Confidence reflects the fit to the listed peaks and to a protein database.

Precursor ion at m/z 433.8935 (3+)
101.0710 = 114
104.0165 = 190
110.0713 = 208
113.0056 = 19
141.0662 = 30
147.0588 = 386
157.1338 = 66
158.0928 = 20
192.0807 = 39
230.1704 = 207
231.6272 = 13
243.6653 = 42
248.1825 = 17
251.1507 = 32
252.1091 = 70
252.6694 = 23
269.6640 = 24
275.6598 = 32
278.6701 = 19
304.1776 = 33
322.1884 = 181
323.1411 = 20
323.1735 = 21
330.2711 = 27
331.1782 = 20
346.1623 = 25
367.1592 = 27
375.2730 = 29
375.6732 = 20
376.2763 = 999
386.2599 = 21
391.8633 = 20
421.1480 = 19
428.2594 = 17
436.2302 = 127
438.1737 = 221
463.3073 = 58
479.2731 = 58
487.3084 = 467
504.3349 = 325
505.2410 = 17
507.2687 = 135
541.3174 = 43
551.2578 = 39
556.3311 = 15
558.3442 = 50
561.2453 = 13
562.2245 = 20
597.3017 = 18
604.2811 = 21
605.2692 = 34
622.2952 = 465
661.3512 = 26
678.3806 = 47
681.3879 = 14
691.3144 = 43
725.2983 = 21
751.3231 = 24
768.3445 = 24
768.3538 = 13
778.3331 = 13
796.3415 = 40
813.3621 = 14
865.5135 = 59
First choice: ALHNADC[+71.0371]QK[+229.1629]
Estimated confidence: 99%
Formula: C51[13C]4H91N16[15N]O17S; Calculated mass: 1298.6604 Da; Precursor error: -1.3 ppm; Bonds covered: 6 of 8; Precursor neutral mass: 1298.659 Da
Annotated peaks: immonium Q at 101.07; immonium H at 110.07; a(2) at 157.13; whole tag at 230.17; internal LH at 251.15; internal HN at 252.11; y(2)++ at 252.67; b(3)-H2O at 304.18; b(3) at 322.19; y(3)-NH3++ at 331.18; y(1) at 376.28; b(4) at 436.23; internal HNAD at 438.17; a(5) at 479.27; y(2)-NH3 at 487.31; y(2) at 504.33; b(5) at 507.27; b(6)-H2O at 604.28; b(6)-NH3 at 605.27; b(6) at 622.30; y(3)-NH3 at 661.35; y(3) at 678.38; a(7) at 768.34; b(7)-H2O at 778.33; b(7) at 796.34

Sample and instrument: Organism: Mus musculus. Sample conditions: material: brain myelin; mixed conditions: wild type and FA2H knockout at 6, 13 and 17 months. For digestion, trypsin was used. The instrument used was LTQ Orbitrap Velos. Processing: isotope clusters collapsed and converted to charge 1; other peaks left as measured.